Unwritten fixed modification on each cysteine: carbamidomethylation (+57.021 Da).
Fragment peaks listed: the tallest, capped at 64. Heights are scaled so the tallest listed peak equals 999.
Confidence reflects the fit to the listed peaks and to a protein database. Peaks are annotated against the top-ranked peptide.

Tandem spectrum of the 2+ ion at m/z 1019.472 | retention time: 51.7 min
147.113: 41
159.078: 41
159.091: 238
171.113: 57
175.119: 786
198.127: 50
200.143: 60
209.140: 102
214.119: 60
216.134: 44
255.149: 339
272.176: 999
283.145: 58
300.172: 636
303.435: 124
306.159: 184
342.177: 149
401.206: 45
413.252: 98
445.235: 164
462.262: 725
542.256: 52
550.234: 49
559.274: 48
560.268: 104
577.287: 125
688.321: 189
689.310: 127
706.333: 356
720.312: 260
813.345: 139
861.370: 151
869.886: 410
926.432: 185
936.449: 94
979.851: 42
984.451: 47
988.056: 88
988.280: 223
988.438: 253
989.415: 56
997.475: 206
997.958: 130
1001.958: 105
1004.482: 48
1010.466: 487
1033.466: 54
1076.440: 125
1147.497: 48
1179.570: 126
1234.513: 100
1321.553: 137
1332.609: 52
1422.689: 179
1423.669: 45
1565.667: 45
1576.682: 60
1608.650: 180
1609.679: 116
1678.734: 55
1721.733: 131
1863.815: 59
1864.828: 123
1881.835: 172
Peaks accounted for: 175.119 y1; 462.262 y3; 577.287 y4; 706.333 y5; 720.312 y13++; 813.345 y15++; 869.886 y16++; 926.432 y17++; 300.172 b2; 413.252 b3; 1332.609 b13; 1576.682 b15; 1863.815 b17; 445.235 y3-NH3; 559.274 y4-H2O; 560.268 y4-NH3; 688.321 y5-H2O; 689.310 y5-NH3; 988.438 y8-H2O; 989.415 y8-NH3; 1076.440 y9-NH3; 1234.513 y11-NH3; 1321.553 y12-NH3; 1608.650 y15-NH3; 1721.733 y16-NH3; 861.370 y16-NH3++; 272.176 a2; 1010.466 precursor-H2O++; 159.078 SA internal; 171.113 LG internal; 401.206 LGET internal; 159.091 Imm-W; 1864.828 b17 iso1
First choice: WLLGETSSASQGDEDMRR, probability 0.90
Calculated monoisotopic mass: 2036.9222 Da
Bonds covered: 8 of 17
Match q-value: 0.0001
Protein match: Paralemmin-1 (PALM, A0ABI8A3Z7)
Organism: Felis catus
Neutral mass: 2036.929 Da
Stretches of unproven order: G4-E5, T6-D13, M16-R17

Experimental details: Sample species: Felis catus. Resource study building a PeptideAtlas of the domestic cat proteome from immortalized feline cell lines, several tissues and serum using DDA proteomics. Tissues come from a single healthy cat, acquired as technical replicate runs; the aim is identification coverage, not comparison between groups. Conditions of this sample: material: brain tissue; health: healthy. The proteins had been digested by trypsin. Fragmentation: HCD; instrument: Q Exactive HF.